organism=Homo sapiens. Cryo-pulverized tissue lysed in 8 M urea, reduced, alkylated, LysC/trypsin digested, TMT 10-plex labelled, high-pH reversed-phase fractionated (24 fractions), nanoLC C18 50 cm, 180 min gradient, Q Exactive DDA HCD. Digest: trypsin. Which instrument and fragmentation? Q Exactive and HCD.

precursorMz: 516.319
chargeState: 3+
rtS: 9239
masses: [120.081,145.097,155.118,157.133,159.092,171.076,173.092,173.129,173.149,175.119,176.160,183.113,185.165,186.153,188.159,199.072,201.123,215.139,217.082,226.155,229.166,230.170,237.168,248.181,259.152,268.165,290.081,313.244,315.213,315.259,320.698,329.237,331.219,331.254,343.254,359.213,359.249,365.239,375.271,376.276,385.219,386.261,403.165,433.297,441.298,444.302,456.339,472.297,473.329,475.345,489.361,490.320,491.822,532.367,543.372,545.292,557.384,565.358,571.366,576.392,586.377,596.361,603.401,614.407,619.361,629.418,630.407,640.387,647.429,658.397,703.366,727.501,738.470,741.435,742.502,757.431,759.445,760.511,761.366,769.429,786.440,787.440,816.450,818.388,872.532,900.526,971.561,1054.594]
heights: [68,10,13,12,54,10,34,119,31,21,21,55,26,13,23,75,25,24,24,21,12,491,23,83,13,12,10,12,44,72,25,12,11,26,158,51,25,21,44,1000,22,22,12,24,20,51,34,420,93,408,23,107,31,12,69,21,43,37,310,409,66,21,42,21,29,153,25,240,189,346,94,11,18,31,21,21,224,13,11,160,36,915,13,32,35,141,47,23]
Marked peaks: y1 +K(tmt) at 376.276, y2 +V at 475.345, y3 +T at 576.392, y4 +A at 647.429, y5 +L at 760.511, b1 +(tmt)-L at 343.254, b2 +E at 472.297, b3 +V at 571.366, b4 +S at 658.397, b5 +E at 787.440, b6 +L at 900.526, b7 +A at 971.561, y1-NH3 at 359.249, y4-H2O at 629.418, y4-NH3 at 630.407, y4-H2O 2+ at 315.213, y5-H2O at 742.502, y6-NH3 at 872.532, b4-H2O at 640.387, b5-H2O at 769.429, b8-H2O at 1054.594, a1 at 315.259, a2 at 444.302, a3 at 543.372, a5 at 759.445, internal AT-CO at 145.097, internal AT at 173.092, internal TV-CO at 173.129, internal TV-H2O at 183.113, internal SE-H2O at 199.072, internal TV at 201.123, internal SE at 217.082, cleaved tag at 230.170
Likeliest peptide: (tmt)-LEVSELATVK(tmt) - confident
Modifications: a TMT 6/10/11-plex tag on the N-terminus and a TMT 6/10/11-plex tag on K10
Bonds covered: 9 of 9
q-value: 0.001
Source protein: Transcriptional regulator ATRX (ATRX, P46100)
Protein positions: 1651-1660
Organism: Homo sapiens
Neutral mass: 1545.935 Da
Order not fixed by the main ion series: none